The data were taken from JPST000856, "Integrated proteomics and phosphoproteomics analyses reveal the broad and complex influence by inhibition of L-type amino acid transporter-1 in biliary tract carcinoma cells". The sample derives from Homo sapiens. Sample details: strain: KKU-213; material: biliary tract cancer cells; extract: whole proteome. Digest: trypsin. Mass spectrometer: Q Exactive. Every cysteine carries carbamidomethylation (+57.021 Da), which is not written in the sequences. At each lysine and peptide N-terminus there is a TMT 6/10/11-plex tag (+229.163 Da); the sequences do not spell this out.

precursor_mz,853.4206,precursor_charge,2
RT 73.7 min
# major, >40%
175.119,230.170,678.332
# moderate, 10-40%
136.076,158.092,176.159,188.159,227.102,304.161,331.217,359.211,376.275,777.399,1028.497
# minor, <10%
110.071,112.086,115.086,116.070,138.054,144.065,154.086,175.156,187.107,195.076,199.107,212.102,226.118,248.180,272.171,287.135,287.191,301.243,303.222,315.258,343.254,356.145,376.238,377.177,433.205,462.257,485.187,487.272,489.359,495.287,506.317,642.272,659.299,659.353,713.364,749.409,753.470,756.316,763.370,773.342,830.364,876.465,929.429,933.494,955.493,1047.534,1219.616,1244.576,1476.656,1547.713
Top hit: TMTDVVGNPEEER 0.99
Molecular formula: C67[13C]4H117N18[15N]O27S
Precursor error: +4.4 ppm
Intensity explained: 59%
Bond coverage: 10 of 12
Species: Homo sapiens
Peaks accounted for: immonium R-NH3 = 112.086; y1-NH3 = 158.092; y1 = 175.119; tag ion = 230.170; y2-NH3 = 287.135; a1 = 303.222; y2 = 304.161; b1 = 331.217; internal-PEE = 356.145; y3 = 433.205; b2 = 462.257; internal-PEEE = 485.187; y5-NH3 = 642.272; y5 = 659.299; b4 = 678.332; a5 = 749.409; y6-NH3 = 756.316; y6 = 773.342; b5 = 777.399; y7 = 830.364; b6 = 876.465; y8 = 929.429; b7 = 933.494; y9 = 1028.497; b8 = 1047.534; y11 = 1244.576